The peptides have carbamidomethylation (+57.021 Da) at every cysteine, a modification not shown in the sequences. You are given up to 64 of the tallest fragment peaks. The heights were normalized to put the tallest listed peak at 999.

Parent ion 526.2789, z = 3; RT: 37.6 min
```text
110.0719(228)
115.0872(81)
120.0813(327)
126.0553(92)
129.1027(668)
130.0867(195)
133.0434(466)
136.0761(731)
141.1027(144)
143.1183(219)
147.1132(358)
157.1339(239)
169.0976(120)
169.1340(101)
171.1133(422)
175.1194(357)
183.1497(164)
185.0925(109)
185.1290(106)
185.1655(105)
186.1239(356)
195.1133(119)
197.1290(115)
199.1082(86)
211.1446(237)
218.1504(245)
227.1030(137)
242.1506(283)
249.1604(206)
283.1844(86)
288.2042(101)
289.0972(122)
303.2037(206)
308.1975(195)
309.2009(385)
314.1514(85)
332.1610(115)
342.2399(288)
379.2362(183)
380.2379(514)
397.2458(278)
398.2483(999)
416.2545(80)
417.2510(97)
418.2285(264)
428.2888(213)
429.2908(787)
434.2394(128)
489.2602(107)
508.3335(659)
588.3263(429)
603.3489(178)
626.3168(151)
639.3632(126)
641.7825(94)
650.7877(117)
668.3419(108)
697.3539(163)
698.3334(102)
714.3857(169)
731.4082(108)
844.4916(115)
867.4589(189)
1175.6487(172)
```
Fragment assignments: {"147.1132": "y1", "303.2037": "y3", "418.2285": "y4", "603.3489": "y6", "731.4082": "y7", "844.4916": "y8", "1175.6487": "y11", "588.3263": "y11(2+)", "668.3419": "y12(2+)", "171.1133": "b2", "242.1506": "b3", "129.1027": "y1-H2O", "130.0867": "y1-NH3", "714.3857": "y7-NH3", "143.1183": "a2", "289.0972": "internal GAC", "314.1514": "internal PSF-H2O", "332.1610": "internal PSF", "120.0813": "imm. F", "133.0434": "imm. C(cam)"}
Putative IDs: {"LGACPSFIQGKDGVK": "very high, 99%"}
Intensity explained: 33%

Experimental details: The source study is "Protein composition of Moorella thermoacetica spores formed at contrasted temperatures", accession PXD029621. This sample is of Moorella thermoacetica ATCC 39073 origin. Recorded for this sample: strain: ATCC 39073; material: spores; treatment: sporulation at 55 °C; medium: meat liver agar; extract: total spore protein extract. Protease used: trypsin. Instrument: Exactive Plus, HCD.